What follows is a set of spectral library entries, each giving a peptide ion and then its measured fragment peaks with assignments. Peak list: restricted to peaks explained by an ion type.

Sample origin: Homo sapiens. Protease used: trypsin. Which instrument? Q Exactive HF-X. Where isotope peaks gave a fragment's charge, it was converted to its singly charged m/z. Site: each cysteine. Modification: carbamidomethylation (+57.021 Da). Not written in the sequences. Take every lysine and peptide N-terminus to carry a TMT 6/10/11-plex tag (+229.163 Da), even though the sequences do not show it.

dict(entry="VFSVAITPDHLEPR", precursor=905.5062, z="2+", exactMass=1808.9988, moz=[110.071, 112.087, 120.081, 158.092, 175.119, 223.155, 230.170, 251.150, 255.145, 272.172, 301.244, 329.239, 350.146, 362.182, 366.177, 380.193, 401.215, 448.312, 463.229, 476.307, 514.299, 535.343, 545.329, 563.339, 592.273, 634.330, 634.413, 644.396, 651.357, 662.407, 733.445, 846.529, 863.436, 947.576, 948.580, 964.485, 965.488, 1077.570, 1148.606, 1159.656, 1247.675, 1334.706, 1409.797, 1538.840], int=[20, 3, 5, 3, 18, 3, 88, 8, 10, 85, 46, 53, 8, 6, 3, 6, 3, 6, 3, 24, 4, 6, 6, 35, 9, 3, 10, 7, 100, 24, 42, 21, 11, 7, 9, 3, 4, 6, 14, 12, 5, 11, 3, 6], annotation=["imm. H", "imm. R-17", "imm. F", "y(1)-17", "y(1)", "internal HL-28", "tag ion", "internal HL", "y(2)-17", "y(2)", "a(1)", "b(1)", "internal PDH", "internal HLE-18", "internal DHL", "internal HLE", "y(3)", "a(2)", "internal PDHL", "b(2)", "y(4)", "a(3)", "b(3)-18", "b(3)", "internal PDHLE", "y(5)-17", "a(4)", "b(4)-18", "y(5)", "b(4)", "b(5)", "b(6)", "y(7)", "b(7)", "b(7) M+1", "y(8)", "y(8) M+1", "y(9)", "y(10)", "b(9)", "y(11)", "y(12)", "b(11)", "b(12)"])
ID confidence: 0.99

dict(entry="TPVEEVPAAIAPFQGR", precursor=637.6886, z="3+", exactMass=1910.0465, moz=[102.055, 120.081, 141.102, 158.092, 169.097, 175.119, 217.134, 230.170, 232.140, 240.134, 241.082, 245.129, 259.092, 303.222, 331.218, 353.218, 373.187, 455.214, 499.344, 507.267, 527.339, 587.293, 604.320, 656.382, 658.331, 675.357, 757.430, 785.425, 788.441, 856.498, 859.478, 884.493, 930.517, 1027.568], int=[19, 11, 21, 4, 39, 18, 5, 42, 6, 43, 5, 5, 8, 4, 26, 7, 7, 5, 5, 5, 19, 9, 63, 38, 4, 38, 18, 100, 22, 8, 24, 39, 18, 47], annotation=["imm. E", "imm. F", "internal PA-28", "y(1)-17", "internal PA", "y(1)", "internal PF-28", "tag ion", "y(2)", "internal PAA", "internal EE-18", "internal PF", "internal EE", "a(1)", "b(1)", "internal PAAI", "internal PFQ", "internal PVEE", "a(3)", "y(4)", "b(3)", "y(5)-17", "y(5)", "b(4)", "y(6)-17", "y(6)", "a(5)", "b(5)", "y(7)", "a(6)", "y(8)", "b(6)", "y(9)", "y(10)"])
ID confidence: 0.99

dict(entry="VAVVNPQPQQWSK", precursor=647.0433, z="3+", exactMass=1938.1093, moz=[101.071, 159.092, 230.170, 301.243, 329.238, 376.276, 400.276, 463.308, 471.350, 499.344, 598.413, 649.388, 684.461, 712.456, 760.420, 777.446, 809.508, 888.479, 1002.558], int=[38, 12, 68, 8, 21, 41, 45, 50, 11, 86, 73, 41, 10, 100, 12, 24, 18, 8, 66], annotation=["imm. Q", "imm. W", "tag ion", "a(1)", "b(1)", "y(1)", "b(2)", "y(2)", "a(3)", "b(3)", "b(4)", "y(3)", "a(5)", "b(5)", "y(4)-17", "y(4)", "b(6)", "y(5)-17", "y(6)"])
ID confidence: 0.99